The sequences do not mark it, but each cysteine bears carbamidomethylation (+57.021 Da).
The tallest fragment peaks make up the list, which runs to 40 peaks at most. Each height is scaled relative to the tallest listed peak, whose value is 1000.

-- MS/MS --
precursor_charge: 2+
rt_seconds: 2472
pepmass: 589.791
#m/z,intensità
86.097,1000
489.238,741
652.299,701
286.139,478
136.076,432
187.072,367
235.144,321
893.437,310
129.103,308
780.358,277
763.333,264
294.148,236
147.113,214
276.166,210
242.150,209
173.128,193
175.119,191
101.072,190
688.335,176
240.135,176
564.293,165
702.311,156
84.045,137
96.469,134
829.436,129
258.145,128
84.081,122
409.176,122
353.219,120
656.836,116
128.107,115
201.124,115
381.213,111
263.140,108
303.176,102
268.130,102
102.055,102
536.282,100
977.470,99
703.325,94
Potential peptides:
  EGVLQGSVDM[Oxidation]K	secure
Modifications: oxidation on M10; Formula: C48H83N13O19S; Monoisotopic mass: 1177.5649 Da; Share of listed intensity explained: 57%; Protein match: Gcn-1 (WBGene00092102, A0A2A6BR36); Position in protein: 2259-2269
Labelled peaks:
86.10	Imm-L/I
652.30	y6
286.14	b3
187.07	b2
893.44	y8
129.10	y1-H2O
780.36	y7
763.33	y7-NH3
294.15	y2
147.11	y1
242.15	int(LQ)
101.07	Imm-Q
84.05	Imm-E-H2O
258.15	a3
84.08	Imm-K-NH3
409.18	y3
381.21	b4-H2O
268.13	b3-H2O
102.06	a1

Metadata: Organisms in this study: Caenorhabditis briggsae and Pristionchus pacificus. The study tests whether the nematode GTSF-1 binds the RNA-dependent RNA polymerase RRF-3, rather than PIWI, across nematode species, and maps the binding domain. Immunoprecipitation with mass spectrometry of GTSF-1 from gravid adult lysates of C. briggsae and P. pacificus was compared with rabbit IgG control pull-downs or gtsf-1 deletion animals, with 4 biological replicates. Experimental condition: material: whole animals (gravid adults); genotype: wild type; treatment: IgG control (rabbit IgG); time: adult; extract: immunoprecipitation. Cleavage enzyme: trypsin. The spectra come from Q Exactive Plus, and fragmentation was by HCD.